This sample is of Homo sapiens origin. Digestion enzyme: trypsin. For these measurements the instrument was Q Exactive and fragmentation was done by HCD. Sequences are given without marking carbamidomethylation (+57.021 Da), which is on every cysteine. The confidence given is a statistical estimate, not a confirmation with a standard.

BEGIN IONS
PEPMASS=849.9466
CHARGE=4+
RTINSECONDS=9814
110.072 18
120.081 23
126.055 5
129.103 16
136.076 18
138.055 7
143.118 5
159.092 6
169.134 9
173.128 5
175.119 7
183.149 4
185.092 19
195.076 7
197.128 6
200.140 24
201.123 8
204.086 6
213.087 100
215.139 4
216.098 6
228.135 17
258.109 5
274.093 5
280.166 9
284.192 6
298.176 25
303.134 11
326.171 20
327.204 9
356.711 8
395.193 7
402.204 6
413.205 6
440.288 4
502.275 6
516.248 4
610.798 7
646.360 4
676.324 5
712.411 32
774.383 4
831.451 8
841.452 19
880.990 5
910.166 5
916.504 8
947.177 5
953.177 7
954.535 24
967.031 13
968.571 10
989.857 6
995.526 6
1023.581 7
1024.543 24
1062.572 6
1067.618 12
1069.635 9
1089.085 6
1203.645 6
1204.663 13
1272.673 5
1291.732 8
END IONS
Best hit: [Delta:H(2)C(2)]-EGISQEALHTQMLTAVQEISHLIEPLANAAR
Confidence: strong
Next best: n/a
PTMs: an acetaldehyde adduct on the N-terminus; Mass error: +1.9 ppm; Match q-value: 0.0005; From protein: Talin-1 (TLN1, Q9Y490); Location: 1691-1721; Order not shown by the fragments: E1-G2, Q5-H9, T10-Q11, Q17-I19, P25-L26, A27-A30
Peak assignments:
mz,ion
213.087,b2
712.411,y7
298.176,a3
1024.543,y28+++
200.140,int VQ-CO
954.535,y9
326.171,b3
185.092,a2
841.452,y8
110.072,immonium H
228.135,int VQ
967.031,y18++
1204.663,y11
1067.618,y10
1291.732,y12
356.711,y7++
831.451,y15++
201.123,int IS
916.504,y17++
175.119,y1
610.798,b11++
1023.581,y19++
395.193,b4-H2O
195.076,b2-H2O
502.275,y5
413.205,b4
995.526,y27+++
197.128,int LT-H2O
1203.645,y22++
1089.085,y20++
216.098,int SQ
880.990,y16++
258.109,int QE
676.324,b12++
173.128,int IS-CO
646.360,y12++
215.139,int LT
774.383,b14-H2O++